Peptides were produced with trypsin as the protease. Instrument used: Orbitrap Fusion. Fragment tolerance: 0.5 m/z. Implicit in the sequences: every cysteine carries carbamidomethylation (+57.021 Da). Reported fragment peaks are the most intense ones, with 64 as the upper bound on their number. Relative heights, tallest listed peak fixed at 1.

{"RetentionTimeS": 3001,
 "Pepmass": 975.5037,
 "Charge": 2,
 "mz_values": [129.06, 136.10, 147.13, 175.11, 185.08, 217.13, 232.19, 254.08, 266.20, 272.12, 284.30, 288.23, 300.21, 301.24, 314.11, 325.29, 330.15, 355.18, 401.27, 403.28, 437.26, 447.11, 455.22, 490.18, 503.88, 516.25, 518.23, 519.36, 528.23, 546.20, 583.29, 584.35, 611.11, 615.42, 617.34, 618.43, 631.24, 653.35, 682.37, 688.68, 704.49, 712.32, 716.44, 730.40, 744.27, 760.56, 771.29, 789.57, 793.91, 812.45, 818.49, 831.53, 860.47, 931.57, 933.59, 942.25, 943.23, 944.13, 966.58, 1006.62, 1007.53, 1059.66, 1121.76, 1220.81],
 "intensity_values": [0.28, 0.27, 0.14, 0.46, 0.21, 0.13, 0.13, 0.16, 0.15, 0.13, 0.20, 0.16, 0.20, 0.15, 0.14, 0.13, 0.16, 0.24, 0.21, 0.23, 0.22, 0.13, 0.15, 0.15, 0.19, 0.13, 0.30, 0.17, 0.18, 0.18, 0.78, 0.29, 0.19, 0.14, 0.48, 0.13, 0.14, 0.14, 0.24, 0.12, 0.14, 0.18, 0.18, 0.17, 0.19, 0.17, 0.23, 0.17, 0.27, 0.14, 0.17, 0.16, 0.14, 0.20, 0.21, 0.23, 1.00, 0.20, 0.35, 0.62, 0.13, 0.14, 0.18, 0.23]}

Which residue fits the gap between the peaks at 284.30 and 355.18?
The gap equals 70.88 and corresponds to alanine (A), which has a residue mass of 71.04.

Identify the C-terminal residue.
K = lysine.

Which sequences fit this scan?
- VDDTDAIVDPVKVPMAHK [confident, 99%]

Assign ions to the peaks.
129.06 -> y1-H2O; 147.13 -> y1; 266.20 -> y2-H2O; 284.30 -> y2; 330.15 -> b3; 355.18 -> y3; 403.28 -> a4; 503.88 -> y9^2; 518.23 -> a5; 528.23 -> b5-H2O; 546.20 -> b5; 583.29 -> y5; 584.35 -> y5 iso1; 611.11 -> y11^2; 617.34 -> b6; 618.43 -> b6 iso1; 682.37 -> y6; 712.32 -> b7-H2O; 730.40 -> b7; 760.56 -> y14^2; 966.58 -> parent-H2O^2; 1006.62 -> y9; 1007.53 -> y9 iso1; 1121.76 -> y10; 1220.81 -> y11

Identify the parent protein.
glycogen phosphorylase (MSMEG_4915, A0R1Y2), residues 802 to 819.

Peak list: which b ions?
b3, b5, b6 and b7.

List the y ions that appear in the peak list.
y1, y2, y3, y5, y6, y9, y10, y11 and y14.